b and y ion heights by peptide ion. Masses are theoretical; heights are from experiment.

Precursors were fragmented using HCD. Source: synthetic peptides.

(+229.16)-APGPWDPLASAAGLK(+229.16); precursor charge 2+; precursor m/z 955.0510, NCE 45
(301.207,100) b1+
(376.276,68) y1+
(398.260,11) b2+
(455.282,26) b3+
(489.360,17) y2+
(546.381,36) y3+
(552.334,2) b4+
(617.418,23) y4+
(688.456,11) y5+
(738.414,3) b5+
(775.488,13) y6+
(846.525,9) y7+
(853.441,16) b6+
(959.609,2) y8+
(1056.661,8) y9+

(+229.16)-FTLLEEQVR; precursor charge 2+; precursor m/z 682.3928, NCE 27
(175.119,82) y1+
(377.239,58) b1+
(402.246,62) y3+
(478.286,22) b2+
(531.289,100) y4+
(591.370,41) b3+
(704.454,43) b4+
(773.415,21) y6+
(833.497,88) b5+
(886.499,24) y7+
(962.540,44) b6+
(987.547,37) y8+
(1090.598,22) b7+
(1189.667,18) b8+

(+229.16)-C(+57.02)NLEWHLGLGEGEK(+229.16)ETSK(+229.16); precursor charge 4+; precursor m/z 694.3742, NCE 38
(376.276,9) y1+
(390.201,3) b1+
(463.308,5) y2+
(504.244,10) b2+
(525.832,10) y5++
(535.258,39) b6++
(564.355,9) y3+
(590.353,5) y6++
(591.800,9) b7++
(615.016,10) y13+++
(617.328,13) b3+
(618.864,20) y7++
(620.311,15) b8++
(676.853,4) b9++
(677.042,3) y14+++
(683.385,9) y8++
(693.398,5) y4+
(711.896,40) y9++
(746.370,71) b4+
(768.438,16) y10++
(769.885,2) b11++
(796.948,100) y11++
(853.490,53) y12++
(922.020,5) y13++
(932.450,39) b5+
(1069.509,2) b6+
(1079.581,2) y15++

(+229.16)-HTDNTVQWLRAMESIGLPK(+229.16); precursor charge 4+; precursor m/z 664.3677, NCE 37
(237.168,34) y2++
(292.156,1) b3++
(349.177,6) b4++
(367.229,5) b1+
(376.276,26) y1+
(399.701,10) b5++
(449.235,1) b6++
(468.277,1) b2+
(473.328,100) y2+
(513.264,4) b7++
(517.946,1) b11+++
(583.304,8) b3+
(586.413,2) y3+
(606.304,2) b8++
(643.434,10) y4+
(697.347,2) b4+
(740.897,3) b10++
(776.415,2) b11++
(798.394,3) b5+
(815.471,1) y12++
(841.935,3) b12++
(879.500,5) y13++
(897.463,3) b6+
(906.457,9) b13++
(949.973,16) b14++
(1006.515,3) b15++
(1025.521,2) b7+
(1035.025,25) b16++
(1091.568,1) b17++

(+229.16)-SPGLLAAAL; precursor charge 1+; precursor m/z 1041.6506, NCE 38
(203.139,3) y2+
(317.202,100) b1+
(414.255,2) b2+
(471.276,50) b3+
(584.361,98) b4+
(697.445,66) b5+
(725.456,4) y8+
(768.482,48) b6+
(839.519,23) b7+
(910.556,7) b8+